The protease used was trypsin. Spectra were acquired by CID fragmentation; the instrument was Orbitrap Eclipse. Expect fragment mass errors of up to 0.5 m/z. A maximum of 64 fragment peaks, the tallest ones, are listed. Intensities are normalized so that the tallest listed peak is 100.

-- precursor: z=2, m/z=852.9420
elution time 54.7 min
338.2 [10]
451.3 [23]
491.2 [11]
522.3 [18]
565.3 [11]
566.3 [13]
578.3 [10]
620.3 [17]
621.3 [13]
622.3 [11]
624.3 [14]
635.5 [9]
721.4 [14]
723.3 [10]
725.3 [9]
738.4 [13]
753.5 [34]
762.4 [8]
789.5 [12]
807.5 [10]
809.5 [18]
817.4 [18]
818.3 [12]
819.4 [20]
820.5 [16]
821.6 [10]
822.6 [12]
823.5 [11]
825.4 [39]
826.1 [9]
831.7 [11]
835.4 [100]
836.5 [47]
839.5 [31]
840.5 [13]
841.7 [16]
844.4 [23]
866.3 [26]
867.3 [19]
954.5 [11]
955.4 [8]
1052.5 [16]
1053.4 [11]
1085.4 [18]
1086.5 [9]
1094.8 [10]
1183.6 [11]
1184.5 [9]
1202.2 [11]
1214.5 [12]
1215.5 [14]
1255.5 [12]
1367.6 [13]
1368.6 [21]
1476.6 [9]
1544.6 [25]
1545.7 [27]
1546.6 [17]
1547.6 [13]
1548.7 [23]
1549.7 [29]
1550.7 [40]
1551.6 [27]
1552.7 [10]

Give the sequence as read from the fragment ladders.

The precursor sits at m/z 852.9420 with charge 2+, so the neutral mass is 1703.869 Da.

The y ions, taken from the C-terminus, build up from water plus a proton (19.018):
y1 451.3: +432.3 = K(+304.21)
y2 522.3: +71.0 = A
y4 738.4: +216.1 = a gap that may be D + T, or E + S (this step gives no order)
y5 839.5: +101.1 = T
y6 954.5: +115.0 = D
y7 1085.4: +130.9 = M
y8 1214.5: +129.1 = E
Step from the final y ion to the whole peptide (MH+): 490.4 = W with the terminal +304.21

We read the b series from the N-terminus, starting from a proton (1.007):
b1 491.2: +490.2 = W with the terminal +304.21
b2 620.3: +129.1 = E
b4 866.3: +246.0 = a gap that may be D + M, or F + V, or M(+15.99) + V (this step gives no order)
b 1183.6: +317.3 = a gap that may be M + W (this step gives no order)
MH+ - H2O - last b ion: 503.3 = a gap that may be A + K(+304.21) (this step gives no order)

That gives [TMTpro]-WEMDT(216.1 Da)AK[TMTpro]; these steps do not settle the rest.

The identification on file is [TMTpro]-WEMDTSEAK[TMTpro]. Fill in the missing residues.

216.1 Da is SE, whose residues add up to 216.075.
Its calculated mass is 1703.869 Da, and the precursor gives 1703.869.

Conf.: 99%
Peak assignments:
- 839.5: y5
- 866.3: b4
- 451.3: y1
- 1085.4: y7
- 522.3: y2
- 620.3: b2
- 721.4: y4-NH3
- 738.4: y4
- 840.5: y5 M+1
- 1214.5: y8
- 491.2: b1
- 1183.6: b7
- 954.5: y6
- 723.3: a3
- 1184.5: b7 M+1
- 1086.5: y7 M+1
- 955.4: y6 M+1